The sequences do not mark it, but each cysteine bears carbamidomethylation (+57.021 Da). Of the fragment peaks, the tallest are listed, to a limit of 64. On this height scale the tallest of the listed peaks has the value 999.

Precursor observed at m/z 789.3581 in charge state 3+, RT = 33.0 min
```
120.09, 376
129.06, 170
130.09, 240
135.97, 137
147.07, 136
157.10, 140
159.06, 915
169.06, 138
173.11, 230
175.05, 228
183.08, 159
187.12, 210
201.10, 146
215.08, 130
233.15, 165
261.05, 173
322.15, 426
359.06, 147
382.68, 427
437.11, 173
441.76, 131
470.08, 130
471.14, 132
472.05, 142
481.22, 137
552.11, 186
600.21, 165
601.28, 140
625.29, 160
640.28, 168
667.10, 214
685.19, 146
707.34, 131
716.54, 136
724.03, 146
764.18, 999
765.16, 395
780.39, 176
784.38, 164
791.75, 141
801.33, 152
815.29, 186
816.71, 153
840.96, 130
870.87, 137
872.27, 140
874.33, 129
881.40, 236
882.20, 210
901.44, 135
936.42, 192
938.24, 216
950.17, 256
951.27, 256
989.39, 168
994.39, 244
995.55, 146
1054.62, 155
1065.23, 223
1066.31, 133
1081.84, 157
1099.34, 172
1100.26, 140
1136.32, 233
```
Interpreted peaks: 175.05 y1 +R, 322.15 y2 +F, 437.11 y3 +D, 552.11 y4 +D, 667.10 y5 +D, 764.18 y6 +P, 382.68 y6++, 950.17 y7 +W, 1065.23 y8 +D, 1136.32 y9 +A, 625.29 y10++ +L, 685.19 b7, 1099.34 b11-H2O, 471.14 a6, 120.09 imm F, 159.06 imm W, 765.16 y6 M+1, 1066.31 y8 M+1, 1100.26 b11-H2O M+1
Assignment: IAGGTVWEDTSLADWPDDDFR (99%)
Modified residues: none
Chemical formula: C105H148N26O37
Mass error: +1.1 ppm
Intensity explained: 45%
Backbone bonds with an ion: 11 of 20
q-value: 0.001
Species: Drosophila melanogaster
Precursor neutral mass: 2365.052 Da
Order not shown by the fragments: I1-W7, E8-S11

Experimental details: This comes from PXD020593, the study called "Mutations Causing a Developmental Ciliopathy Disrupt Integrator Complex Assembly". The study's record names Drosophila melanogaster and Homo sapiens. Recorded for this sample: strain: S2. Digested with trypsin. Measurements were performed with Orbitrap Fusion as the instrument. The fragment scans are low resolution (about ±0.5 m/z).